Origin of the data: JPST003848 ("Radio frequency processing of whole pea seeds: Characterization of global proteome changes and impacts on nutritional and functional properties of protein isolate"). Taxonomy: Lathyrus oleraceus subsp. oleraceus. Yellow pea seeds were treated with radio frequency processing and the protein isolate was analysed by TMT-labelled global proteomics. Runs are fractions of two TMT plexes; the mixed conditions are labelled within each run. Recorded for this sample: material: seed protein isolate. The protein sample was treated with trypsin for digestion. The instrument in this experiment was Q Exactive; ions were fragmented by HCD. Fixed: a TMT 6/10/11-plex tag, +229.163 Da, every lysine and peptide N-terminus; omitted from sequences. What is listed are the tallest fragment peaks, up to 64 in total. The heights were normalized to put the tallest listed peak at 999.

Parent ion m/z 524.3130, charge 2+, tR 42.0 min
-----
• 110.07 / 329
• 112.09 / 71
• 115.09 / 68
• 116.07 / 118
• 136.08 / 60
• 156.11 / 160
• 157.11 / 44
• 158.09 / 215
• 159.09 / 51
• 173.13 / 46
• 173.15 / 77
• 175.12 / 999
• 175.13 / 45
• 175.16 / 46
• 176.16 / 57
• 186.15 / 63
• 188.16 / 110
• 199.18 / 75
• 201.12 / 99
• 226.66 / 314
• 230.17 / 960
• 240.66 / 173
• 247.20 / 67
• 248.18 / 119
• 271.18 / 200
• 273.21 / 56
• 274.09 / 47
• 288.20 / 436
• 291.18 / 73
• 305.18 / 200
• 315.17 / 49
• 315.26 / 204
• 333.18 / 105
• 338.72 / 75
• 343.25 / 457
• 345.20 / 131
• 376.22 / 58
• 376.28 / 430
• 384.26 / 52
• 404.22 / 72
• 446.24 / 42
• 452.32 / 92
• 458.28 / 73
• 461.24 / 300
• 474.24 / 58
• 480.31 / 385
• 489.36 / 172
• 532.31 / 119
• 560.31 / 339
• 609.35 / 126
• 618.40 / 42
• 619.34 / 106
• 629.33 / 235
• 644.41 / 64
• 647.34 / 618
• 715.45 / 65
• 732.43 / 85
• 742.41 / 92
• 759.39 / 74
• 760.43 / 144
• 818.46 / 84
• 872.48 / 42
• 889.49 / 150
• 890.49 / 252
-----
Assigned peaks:
175.12  y1
288.20  y2
644.41  y6
715.45  y7
333.18  b1
404.22  b2
461.24  b3
560.31  b4
647.34  b5
760.43  b6
157.11  y1-H2O
158.09  y1-NH3
271.18  y2-NH3
384.26  y3-NH3
629.33  b5-H2O
742.41  b6-H2O
305.18  a1
376.22  a2
532.31  a4
619.34  a5
732.43  a6
315.17  int. AGVS
112.09  Imm-R-NH3
230.17  cleaved tag
Likeliest peptide: CAGVSLIR (99%)
Elemental formula: C42[13C]4H83N12[15N]O12S; Explained intensity: 52%; Bonds covered: 7 of 7; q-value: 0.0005; Precursor neutral mass: 1046.611 Da